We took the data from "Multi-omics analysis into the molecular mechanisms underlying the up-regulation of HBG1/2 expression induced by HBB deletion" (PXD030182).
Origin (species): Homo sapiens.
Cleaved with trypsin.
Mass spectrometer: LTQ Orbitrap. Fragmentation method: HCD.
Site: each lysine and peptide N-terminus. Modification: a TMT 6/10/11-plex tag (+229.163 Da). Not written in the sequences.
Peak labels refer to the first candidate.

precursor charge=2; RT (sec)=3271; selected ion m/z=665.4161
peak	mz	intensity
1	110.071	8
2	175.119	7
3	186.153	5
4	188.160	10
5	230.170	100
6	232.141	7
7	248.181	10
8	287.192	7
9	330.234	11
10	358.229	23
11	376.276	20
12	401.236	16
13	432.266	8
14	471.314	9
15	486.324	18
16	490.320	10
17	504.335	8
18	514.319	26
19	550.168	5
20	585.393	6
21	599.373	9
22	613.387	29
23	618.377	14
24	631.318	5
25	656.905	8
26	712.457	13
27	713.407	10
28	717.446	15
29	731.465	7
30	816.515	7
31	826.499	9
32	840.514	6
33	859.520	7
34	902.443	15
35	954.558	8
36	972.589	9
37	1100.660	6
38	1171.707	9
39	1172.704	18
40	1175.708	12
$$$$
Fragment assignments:
mz,ion
376.276,y_1
490.320,y_2
618.377,y_3
717.446,y_4
816.515,y_5
287.192,b_1
401.236,b_2
514.319,b_3
613.387,b_4
712.457,b_5
840.514,b_6
954.558,b_7
486.324,a_3
585.393,a_4
656.905,precursor-NH3++
230.170,cleaved tag
Likeliest peptide: GNLVVQNK (0.99)
PTMs: only the fixed ones
Precursor mass error: -0.4 ppm
Matched intensity: 57%
Protein: Protein timeless homolog (TIMELESS, Q9UNS1)
Measured neutral mass: 1328.818 Da